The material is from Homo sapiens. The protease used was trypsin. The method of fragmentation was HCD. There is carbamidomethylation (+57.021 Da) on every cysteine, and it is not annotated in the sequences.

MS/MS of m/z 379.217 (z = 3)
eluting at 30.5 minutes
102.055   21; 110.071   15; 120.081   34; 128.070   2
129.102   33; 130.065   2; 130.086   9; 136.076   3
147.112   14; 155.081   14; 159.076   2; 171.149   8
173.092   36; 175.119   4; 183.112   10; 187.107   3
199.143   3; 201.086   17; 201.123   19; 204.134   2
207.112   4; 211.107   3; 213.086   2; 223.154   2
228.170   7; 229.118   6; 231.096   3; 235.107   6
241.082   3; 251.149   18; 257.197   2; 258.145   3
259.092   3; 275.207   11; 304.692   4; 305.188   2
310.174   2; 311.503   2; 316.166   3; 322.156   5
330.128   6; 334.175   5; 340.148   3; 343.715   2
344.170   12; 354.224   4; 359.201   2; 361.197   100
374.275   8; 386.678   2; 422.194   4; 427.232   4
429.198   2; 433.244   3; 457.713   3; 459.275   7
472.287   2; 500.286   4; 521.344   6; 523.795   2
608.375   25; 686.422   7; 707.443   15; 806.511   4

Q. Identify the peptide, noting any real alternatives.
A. AEEVVSFVKK - confident

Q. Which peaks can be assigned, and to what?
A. 102.055 is E immonium; 120.081 is F immonium; 129.102 is y1-H2O+; 130.086 is y1-NH3+; 147.112 is y1+; 173.092 is a2+; 201.086 is b2+; 257.197 is y2-H2O+; 275.207 is y2+; 304.692 is y5++; 316.166 is internal VSF-H2O; 330.128 is b3+; 334.175 is internal VSF; 354.224 is y6++; 374.275 is y3+; 429.198 is b4+; 433.244 is internal VVSF; 459.275 is y8-H2O++; 521.344 is y4+; 523.795 is y9-H2O++; 608.375 is y5+; 707.443 is y6+; 806.511 is y7+

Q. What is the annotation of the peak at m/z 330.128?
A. m/z 330.128 corresponds to b3+, i.e. the first 3 residues (AEE), charge 1+.